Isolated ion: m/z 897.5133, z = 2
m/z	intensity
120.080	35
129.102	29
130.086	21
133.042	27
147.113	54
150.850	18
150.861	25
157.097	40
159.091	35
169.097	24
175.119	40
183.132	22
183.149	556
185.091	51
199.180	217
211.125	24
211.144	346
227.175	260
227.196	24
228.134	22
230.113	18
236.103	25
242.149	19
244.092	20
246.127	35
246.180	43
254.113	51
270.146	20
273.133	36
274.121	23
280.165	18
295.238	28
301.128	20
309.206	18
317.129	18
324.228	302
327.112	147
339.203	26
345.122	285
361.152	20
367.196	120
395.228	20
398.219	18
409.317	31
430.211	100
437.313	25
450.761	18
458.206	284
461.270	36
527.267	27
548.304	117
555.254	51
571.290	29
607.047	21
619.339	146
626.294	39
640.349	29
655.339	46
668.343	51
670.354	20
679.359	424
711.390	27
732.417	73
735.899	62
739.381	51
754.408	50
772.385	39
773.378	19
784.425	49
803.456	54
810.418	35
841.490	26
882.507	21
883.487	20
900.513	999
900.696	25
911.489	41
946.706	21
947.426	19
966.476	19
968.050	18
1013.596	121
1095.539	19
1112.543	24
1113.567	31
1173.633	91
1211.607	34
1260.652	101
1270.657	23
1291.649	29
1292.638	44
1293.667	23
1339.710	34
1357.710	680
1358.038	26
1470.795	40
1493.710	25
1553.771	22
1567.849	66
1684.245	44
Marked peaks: 129.102 = y1-H2O, 130.086 = y1-NH3, 133.042 = imm C(cam), 147.113 = y1, 157.097 = int PS-CO, 169.097 = int PA, 183.149 = int LP-CO, 185.091 = int PS, 199.180 = a2, 211.144 = int LP, 227.175 = b2, 228.134 = int QV, 246.127 = int C(cam)L-CO, 246.180 = y2, 274.121 = int C(cam)L, 324.228 = b3, 327.112 = int PSC(cam)-H2O, 345.122 = int PSC(cam), 361.152 = int SC(cam)L, 395.228 = int PLPS, 409.317 = a4, 437.313 = b4, 450.761 = y9(2+), 458.206 = int LPSC(cam), 461.270 = y4, 548.304 = y5, 555.254 = int PLPSC(cam), 619.339 = y6, 626.294 = int PSC(cam)LPA, 668.343 = int PLPSC(cam)L, 670.354 = y13-H2O(2+), 679.359 = y13(2+), 732.417 = y7, 735.899 = y14(2+), 784.425 = y15(2+), 803.456 = y8, 882.507 = y9-H2O, 883.487 = y9-NH3, 900.513 = y9, 1013.596 = y10, 1173.633 = y11, 1260.652 = y12, 1339.710 = y13-H2O, 1357.710 = y13, 1470.795 = y14, 1567.849 = y15
Peptide: LLPLPSC(cam)LPALASSQVK 0.99
Modifications: carbamidomethylation on C7 | Matched intensity: 79% | Bond coverage: 14 of 16 | Protein: R3H domain-containing protein 4 (R3HDM4, Q96D70) | Protein positions: 23-39 | Measured neutral mass: 1793.012 Da | Residues the ladder does not order: S14-Q15

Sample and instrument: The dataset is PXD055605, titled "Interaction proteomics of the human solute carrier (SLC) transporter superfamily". The biological source of the sample is Homo sapiens. Sample details: strain: HEK 293 Jump In T-REx; material: cells; genotype: overexpression of strep-HA-tagged SLC15A3; treatment: doxycycline induction; dose: 1 µg/mL doxycycline; time: 24 h induction; medium: high-glucose DMEM with 10% FBS; extract: StrepTactin affinity purification. Digestion of the proteins employed trypsin. MS instrument: Q Exactive | fragmentation: HCD.